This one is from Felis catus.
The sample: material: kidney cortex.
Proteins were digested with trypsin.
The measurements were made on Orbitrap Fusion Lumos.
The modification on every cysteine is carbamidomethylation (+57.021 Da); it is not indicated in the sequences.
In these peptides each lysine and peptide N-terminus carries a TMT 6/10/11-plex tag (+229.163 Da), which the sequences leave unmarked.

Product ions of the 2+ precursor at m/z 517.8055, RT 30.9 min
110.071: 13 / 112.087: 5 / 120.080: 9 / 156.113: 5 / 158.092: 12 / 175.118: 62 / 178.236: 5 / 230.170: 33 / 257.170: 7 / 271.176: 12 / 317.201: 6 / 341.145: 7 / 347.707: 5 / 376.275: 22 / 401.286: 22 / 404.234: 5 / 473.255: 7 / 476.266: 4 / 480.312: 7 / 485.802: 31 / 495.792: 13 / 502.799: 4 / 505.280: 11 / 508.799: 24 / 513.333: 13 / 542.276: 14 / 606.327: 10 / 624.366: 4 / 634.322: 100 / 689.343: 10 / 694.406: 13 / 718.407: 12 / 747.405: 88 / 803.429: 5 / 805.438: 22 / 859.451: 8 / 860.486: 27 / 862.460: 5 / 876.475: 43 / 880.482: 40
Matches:
1. SSTELLR [99%]
Modifications: only the fixed ones; Calculated mass: 1033.5971 Da; Share of listed intensity explained: 57%; Bond coverage: 6 of 6; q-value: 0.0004; From protein: Enoyl-[acyl-carrier-protein] reductase, mitochondrial (MECR, A0ABI8A2T1); Protein positions: 268-274; Taxon: Felis catus; Precursor neutral mass: 1033.596 Da; Residues the ladder does not order: none
Explained peaks: 175.118 -> y1 +R, 401.286 -> y3 +LL, 718.407 -> y6 +STE, 317.201 -> b1 +S, 404.234 -> b2 +S, 505.280 -> b3 +T, 634.322 -> b4 +E, 747.405 -> b5 +L, 860.486 -> b6 +L, 158.092 -> y1-NH3, 271.176 -> y2-NH3, 606.327 -> a4, 508.799 -> prec-H2O^2, 112.087 -> immonium R-NH3, 230.170 -> cleaved tag